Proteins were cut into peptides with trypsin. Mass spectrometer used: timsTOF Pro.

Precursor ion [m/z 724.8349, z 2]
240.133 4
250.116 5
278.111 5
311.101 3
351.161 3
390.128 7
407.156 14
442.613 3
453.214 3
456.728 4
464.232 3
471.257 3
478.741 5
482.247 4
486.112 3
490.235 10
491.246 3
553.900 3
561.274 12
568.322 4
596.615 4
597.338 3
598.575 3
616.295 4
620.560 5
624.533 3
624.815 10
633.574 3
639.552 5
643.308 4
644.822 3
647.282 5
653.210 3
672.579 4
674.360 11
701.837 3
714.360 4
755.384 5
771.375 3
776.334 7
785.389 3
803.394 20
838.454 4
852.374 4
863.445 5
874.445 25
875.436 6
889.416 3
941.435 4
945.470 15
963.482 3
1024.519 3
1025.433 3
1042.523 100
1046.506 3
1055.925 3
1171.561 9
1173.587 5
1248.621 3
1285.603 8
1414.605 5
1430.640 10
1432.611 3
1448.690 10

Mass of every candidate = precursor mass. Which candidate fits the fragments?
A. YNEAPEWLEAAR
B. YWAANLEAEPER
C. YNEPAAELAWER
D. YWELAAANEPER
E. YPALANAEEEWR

Select C (YNEPAAELAWER). Totals of matched b and y ions: 7 for A, 2 for B, 12 for C, 2 for D and 3 for E.

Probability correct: 0.99
Explained peaks: {"490.235": "y3", "561.274": "y4", "674.360": "y5", "803.394": "y6", "874.445": "y7", "945.470": "y8", "1042.523": "y9", "1171.561": "y10", "1285.603": "y11", "643.308": "y11++", "278.111": "b2", "407.156": "b3", "785.389": "y6-H2O", "464.232": "y8-H2O++", "1024.519": "y9-H2O", "390.128": "b3-NH3", "941.435": "b9-H2O", "250.116": "a2", "240.133": "internal PAA"}